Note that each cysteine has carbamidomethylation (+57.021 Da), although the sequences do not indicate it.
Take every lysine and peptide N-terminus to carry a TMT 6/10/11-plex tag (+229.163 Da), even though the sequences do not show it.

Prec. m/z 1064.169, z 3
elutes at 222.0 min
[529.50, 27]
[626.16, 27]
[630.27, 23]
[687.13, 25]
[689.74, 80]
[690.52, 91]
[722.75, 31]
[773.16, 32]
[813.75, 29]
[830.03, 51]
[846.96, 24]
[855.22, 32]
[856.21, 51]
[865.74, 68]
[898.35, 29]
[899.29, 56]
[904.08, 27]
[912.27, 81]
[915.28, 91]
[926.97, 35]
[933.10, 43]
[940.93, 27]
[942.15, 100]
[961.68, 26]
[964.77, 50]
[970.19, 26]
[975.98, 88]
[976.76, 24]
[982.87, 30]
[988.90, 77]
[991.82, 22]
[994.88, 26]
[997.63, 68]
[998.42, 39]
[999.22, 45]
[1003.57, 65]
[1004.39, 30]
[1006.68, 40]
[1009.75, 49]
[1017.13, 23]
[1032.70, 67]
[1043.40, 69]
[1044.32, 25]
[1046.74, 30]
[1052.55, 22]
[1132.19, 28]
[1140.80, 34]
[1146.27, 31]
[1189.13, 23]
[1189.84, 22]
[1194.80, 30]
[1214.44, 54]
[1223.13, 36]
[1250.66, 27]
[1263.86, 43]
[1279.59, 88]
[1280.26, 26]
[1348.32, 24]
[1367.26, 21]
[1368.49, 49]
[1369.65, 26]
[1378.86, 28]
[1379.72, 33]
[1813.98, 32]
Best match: FRCPEALFQPSFLGMESCGIHETTF
Probability: 0.40
Measured neutral mass: 3189.485 Da
What each peak is:
- b8^2+, 626.16
- b12^2+, 855.22
- b13^2+, 912.27
- b14^2+, 940.93
- b22^3+, 942.15
- b8, 1250.66
- b20^2+, 1279.59
- y12, 1368.49
- y12 M+1, 1369.65
- b9, 1378.86

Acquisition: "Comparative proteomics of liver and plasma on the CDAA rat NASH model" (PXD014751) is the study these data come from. Source species: Rattus norvegicus. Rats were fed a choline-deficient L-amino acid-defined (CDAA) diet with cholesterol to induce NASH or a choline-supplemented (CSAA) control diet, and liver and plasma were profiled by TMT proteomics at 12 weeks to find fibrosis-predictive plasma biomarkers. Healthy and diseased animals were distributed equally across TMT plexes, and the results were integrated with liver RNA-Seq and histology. Conditions of this sample: strain: Han Wistar (RjHan:WI); time: 12 weeks on diet; diet: CDAA and CSAA animals mixed in one TMT plex. Cleavage enzyme: trypsin. Instrument used: Orbitrap Fusion Lumos. Fragmentation used: CID. Expect fragment mass errors of up to 0.5 m/z.